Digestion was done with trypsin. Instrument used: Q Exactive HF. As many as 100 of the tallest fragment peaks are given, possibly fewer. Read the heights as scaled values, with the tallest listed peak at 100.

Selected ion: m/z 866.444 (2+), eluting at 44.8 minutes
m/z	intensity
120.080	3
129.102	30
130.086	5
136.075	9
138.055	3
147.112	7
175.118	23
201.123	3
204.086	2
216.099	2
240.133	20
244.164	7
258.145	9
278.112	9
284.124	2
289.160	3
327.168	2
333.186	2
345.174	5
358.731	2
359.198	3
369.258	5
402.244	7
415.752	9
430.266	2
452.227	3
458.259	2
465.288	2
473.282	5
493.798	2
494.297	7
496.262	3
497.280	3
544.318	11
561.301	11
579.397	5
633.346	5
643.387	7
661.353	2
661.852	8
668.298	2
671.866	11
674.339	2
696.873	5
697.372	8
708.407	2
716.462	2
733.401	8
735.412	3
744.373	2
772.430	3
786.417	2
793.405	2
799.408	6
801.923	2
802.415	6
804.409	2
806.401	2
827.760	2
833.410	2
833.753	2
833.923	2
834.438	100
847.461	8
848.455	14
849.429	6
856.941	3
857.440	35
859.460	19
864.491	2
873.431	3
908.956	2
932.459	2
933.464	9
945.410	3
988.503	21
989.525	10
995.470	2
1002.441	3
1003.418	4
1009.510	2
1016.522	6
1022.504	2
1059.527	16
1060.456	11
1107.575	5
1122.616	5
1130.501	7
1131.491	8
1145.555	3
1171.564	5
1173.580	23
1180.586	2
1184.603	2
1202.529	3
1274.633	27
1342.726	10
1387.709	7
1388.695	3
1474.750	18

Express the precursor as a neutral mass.
Multiplying (m/z − 1.00728) by 2 gives a neutral mass of 1730.873 Da.

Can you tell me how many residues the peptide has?
Residue count: 16.

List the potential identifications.
EKSLTNAESEVAALNR
How sure: very high

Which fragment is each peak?
  175.12 y1
  240.13 b2-H2O
  258.15 b2
  289.16 y2
  327.17 b3-H2O
  345.17 b3
  402.24 y3
  430.27 a4
  458.26 b4
  473.28 y4
  544.32 y5
  643.39 y6
  772.43 y7
  793.41 y15-NH3++
  801.92 y15++
  857.44 parent-H2O++
  859.46 y8
  873.43 b8
  988.50 y9
  1173.58 y11
  1274.63 y12
  1387.71 y13
  1474.75 y14

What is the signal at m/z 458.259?
m/z: 458.259 | Ion: b4 | Description: the first 4 residues (EKSL), charge 1+